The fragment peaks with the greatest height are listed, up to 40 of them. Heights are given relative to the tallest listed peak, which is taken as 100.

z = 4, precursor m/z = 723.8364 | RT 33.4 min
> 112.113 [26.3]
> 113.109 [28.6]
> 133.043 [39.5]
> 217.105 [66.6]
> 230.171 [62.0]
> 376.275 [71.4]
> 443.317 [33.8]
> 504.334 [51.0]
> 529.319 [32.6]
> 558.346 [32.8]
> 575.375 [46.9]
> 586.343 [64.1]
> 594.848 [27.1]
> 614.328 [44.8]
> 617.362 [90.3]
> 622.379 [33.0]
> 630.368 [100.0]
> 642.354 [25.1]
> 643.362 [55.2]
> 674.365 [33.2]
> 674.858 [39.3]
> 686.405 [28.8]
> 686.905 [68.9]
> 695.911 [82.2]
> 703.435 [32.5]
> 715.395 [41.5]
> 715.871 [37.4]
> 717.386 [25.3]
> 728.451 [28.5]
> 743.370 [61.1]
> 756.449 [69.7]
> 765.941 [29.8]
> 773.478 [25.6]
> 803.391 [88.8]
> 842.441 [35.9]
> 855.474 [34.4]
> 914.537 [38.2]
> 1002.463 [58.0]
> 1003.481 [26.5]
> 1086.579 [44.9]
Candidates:
* (tmt)-GIETPQC(cam)DQSTGQC(cam)VC(cam)VEGVEGPR, high
Molecular formula: C113[13C]4H191N34[15N]O44S3 | Precursor error: +3.9 ppm | Backbone bonds with an ion: 7 of 23 | Source protein: Laminin subunit beta-1 (Lamb1, A0A8I5ZQ25) | Position in protein: 1186-1209 | Order not fixed by the main ion series: G1-E3, P5-Q6, C7-V15, G19-R24
Fragment matches:
630.37	b4
230.17	cleaved tag
743.37	y7
1002.46	y9
614.33	y6
133.04	imm C(cam)
842.44	y8
855.47	b6
529.32	b3

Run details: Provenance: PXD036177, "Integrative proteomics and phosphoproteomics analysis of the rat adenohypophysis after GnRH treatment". The sample was obtained from Rattus norvegicus. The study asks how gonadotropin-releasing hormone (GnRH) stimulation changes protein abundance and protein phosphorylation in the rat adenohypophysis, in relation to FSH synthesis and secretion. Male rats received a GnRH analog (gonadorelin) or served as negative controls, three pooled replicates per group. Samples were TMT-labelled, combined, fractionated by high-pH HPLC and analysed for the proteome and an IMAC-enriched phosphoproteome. The sample: material: adenohypophysis; multiplexed conditions: negative control and GnRH (gonadorelin) treated. Peptides were generated by digestion with trypsin. MS/MS on Q Exactive HF, fragmentation by HCD.